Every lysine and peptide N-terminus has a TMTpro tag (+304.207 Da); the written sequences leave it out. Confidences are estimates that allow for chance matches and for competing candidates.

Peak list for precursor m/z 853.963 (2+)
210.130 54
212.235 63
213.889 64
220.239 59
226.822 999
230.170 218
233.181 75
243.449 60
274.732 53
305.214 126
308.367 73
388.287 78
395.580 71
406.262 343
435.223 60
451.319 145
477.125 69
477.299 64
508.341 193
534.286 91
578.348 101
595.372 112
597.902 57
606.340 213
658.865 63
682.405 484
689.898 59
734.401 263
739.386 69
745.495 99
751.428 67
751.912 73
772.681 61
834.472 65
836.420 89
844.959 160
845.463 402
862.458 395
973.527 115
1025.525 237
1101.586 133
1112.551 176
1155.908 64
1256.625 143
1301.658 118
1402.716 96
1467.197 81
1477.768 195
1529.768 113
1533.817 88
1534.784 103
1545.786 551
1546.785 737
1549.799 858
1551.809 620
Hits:
- TAEQQYSSGK: 0.99
Mods: only the fixed ones
Calculated monoisotopic mass: 1705.9132 Da
Matched intensity: 37%
Backbone bonds with an ion: 9 of 9
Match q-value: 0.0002
Protein match: Cytochrome c oxidase subunit III (ctaE, Q6MR13)
Protein positions: 21-30
Organism: Bdellovibrio bacteriovorus
Residues whose order the peaks leave open: none
Assignments:
ion	m/z
y1	451.32
y2	508.34
y3	595.37
y4	682.41
y5	845.46
y6	973.53
y7	1101.59
y9	1301.66
b1	406.26
b2	477.30
b3	606.34
b4	734.40
b5	862.46
b6	1025.53
b7	1112.55
a3	578.35
p-H2O++	844.96
cleaved tag	305.21

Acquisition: The origin of the sample is Bdellovibrio bacteriovorus HD100. The sample: strain: HD100 and K-12 MG1655; material: cell pellet; genotype: wild type; medium: Ca/HEPES buffer. Protease used: trypsin. Data were collected on Orbitrap Fusion Lumos.